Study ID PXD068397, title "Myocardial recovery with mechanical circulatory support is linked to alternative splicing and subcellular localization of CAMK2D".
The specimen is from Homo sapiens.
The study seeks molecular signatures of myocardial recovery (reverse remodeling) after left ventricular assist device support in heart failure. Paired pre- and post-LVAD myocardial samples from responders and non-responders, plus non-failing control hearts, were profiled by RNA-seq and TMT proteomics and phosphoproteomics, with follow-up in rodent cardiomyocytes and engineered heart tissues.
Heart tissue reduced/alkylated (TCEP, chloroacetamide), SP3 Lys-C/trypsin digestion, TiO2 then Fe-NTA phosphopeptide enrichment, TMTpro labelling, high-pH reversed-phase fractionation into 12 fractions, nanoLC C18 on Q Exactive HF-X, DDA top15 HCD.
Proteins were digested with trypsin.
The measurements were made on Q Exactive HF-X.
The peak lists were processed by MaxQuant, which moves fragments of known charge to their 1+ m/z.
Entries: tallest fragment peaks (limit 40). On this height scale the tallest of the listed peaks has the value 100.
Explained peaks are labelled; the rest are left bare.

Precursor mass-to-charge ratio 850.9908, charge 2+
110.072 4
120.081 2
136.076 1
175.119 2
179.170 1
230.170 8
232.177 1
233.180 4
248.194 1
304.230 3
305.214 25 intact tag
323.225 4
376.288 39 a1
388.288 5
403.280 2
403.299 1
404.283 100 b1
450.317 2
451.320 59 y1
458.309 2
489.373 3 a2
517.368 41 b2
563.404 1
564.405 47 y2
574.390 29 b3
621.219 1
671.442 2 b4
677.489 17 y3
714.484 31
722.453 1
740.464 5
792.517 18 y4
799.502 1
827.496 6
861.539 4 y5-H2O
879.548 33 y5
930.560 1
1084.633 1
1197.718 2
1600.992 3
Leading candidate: [TMTpro]-VLGPC[Trioxidation]SDILK[TMTpro] - 0.90
PTMs: a TMTpro tag on the N-terminus, trioxidation on C5 and a TMTpro tag on K10
Formula: C62[13C]14H131N13[15N]4O23S
Bonds covered: 9 of 9
Source protein: cAMP-dependent protein kinase type I-alpha regulatory subunit (PRKAR1A, P10644)
Neutral mass: 1699.967 Da
Order taken from the database: none